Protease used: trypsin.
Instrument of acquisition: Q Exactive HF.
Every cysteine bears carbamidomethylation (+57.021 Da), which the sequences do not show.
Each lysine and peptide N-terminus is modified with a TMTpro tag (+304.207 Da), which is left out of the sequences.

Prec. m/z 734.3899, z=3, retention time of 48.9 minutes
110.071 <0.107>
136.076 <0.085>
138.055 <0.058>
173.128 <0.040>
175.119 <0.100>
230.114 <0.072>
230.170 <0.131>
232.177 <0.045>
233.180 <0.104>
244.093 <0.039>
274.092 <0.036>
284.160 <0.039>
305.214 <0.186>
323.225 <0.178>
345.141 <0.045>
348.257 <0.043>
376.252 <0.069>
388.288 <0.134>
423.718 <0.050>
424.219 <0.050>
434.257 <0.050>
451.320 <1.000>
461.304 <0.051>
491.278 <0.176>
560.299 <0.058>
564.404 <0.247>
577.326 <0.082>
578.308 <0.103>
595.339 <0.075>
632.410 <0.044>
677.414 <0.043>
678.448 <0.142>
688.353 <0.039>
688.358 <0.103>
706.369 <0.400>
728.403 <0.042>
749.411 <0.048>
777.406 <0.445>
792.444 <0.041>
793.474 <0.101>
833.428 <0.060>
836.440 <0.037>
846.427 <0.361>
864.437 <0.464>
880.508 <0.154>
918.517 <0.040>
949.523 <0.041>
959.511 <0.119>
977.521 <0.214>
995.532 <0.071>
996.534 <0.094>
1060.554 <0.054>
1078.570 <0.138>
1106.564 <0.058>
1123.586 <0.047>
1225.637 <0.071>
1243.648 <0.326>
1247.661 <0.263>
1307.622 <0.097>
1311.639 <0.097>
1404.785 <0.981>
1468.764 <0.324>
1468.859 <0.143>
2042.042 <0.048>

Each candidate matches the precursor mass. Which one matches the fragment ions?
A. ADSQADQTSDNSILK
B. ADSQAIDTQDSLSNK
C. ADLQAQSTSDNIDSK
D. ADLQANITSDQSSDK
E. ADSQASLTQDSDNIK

Option E.

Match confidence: very strong
What each peak is: 451.320 -> y1 | 564.404 -> y2 | 678.448 -> y3 | 793.474 -> y4 | 880.508 -> y5 | 995.532 -> y6 | 1123.586 -> y7 | 376.252 -> b1 | 491.278 -> b2 | 578.308 -> b3 | 706.369 -> b4 | 777.406 -> b5 | 864.437 -> b6 | 977.521 -> b7 | 1078.570 -> b8 | 1106.564 -> y7-NH3 | 560.299 -> b3-H2O | 688.358 -> b4-H2O | 846.427 -> b6-H2O | 959.511 -> b7-H2O | 1060.554 -> b8-H2O | 348.257 -> a1 | 749.411 -> a5 | 836.440 -> a6 | 949.523 -> a7 | 230.114 -> int TQ | 244.093 -> int QD | 345.141 -> int TQD | 305.214 -> whole tag